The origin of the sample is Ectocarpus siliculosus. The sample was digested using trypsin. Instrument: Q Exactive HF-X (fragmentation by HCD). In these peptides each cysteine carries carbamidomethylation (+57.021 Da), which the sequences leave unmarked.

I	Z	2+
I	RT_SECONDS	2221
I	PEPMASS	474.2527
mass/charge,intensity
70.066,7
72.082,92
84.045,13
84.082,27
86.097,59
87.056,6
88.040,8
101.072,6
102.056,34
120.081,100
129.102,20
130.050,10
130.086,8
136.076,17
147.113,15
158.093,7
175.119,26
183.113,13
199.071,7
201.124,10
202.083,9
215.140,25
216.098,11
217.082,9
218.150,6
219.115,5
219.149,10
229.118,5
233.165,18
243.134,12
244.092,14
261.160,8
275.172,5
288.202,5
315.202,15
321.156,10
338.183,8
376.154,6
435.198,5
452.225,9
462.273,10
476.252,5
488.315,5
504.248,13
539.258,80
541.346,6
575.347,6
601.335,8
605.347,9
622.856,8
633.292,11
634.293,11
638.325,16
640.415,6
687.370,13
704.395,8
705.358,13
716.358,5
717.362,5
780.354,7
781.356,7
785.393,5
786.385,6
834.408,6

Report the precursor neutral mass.
Using (m/z − 1.00728) × 2, the mass is 946.491 Da.

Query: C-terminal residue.
R, arginine.

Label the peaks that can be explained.
175.119 y(1) | 288.202 y(2) | 605.347 y(5) | 244.092 b(2) | 158.093 y(1)-NH3 | 541.346 y(5)-CH4SO | 640.415 y(6)-CH4SO | 87.056 a(1) | 216.098 a(2) | 72.082 immonium V | 84.045 immonium E-H2O | 86.097 immonium L/I | 102.056 immonium E

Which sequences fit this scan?
  NEVAM[Oxidation]VLR, 95%

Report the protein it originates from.
Eukaryotic initiation factor 2 alpha subunit (EIF2alpha, D7FRM5), residues 83 to 90.

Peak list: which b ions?
b2.

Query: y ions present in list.
y1, y2 and y5.

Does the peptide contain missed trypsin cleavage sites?
Zero.